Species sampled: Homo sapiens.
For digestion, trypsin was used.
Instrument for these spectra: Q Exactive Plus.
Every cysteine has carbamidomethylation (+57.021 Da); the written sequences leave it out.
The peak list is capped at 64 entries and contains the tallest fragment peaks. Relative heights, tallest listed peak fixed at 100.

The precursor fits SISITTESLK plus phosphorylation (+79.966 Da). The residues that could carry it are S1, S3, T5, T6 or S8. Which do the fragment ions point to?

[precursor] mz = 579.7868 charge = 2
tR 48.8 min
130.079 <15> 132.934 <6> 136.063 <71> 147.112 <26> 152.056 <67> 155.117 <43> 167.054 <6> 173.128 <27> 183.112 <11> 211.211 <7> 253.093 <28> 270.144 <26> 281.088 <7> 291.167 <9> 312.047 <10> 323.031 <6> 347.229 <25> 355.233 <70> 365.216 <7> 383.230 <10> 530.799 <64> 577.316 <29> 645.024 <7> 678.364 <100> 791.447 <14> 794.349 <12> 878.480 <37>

S1 is the modified position, so the peptide reads S(ph)ISITTESLK. What is seen for b_2 at 281.088 and y_8 at 878.480 fits S1 and does not fit S3. S1, not T5, is consistent with y_6 at 678.364, y_7 at 791.447 and y_8 at 878.480. Agreement with y_5 at 577.316, y_6 at 678.364 and y_8 at 878.480 is found for S1 but not for T6.

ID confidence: very high
Ion assignments: y_1 = 147.112; b_2-H3PO4 = 183.112; a_2 = 253.093; b_3-H3PO4 = 270.144; b_2 = 281.088; y_3 = 347.229; b_4-H3PO4 = 383.230; prec-H3PO4(2+) = 530.799; y_5 = 577.316; y_6 = 678.364; y_7 = 791.447; y_8 = 878.480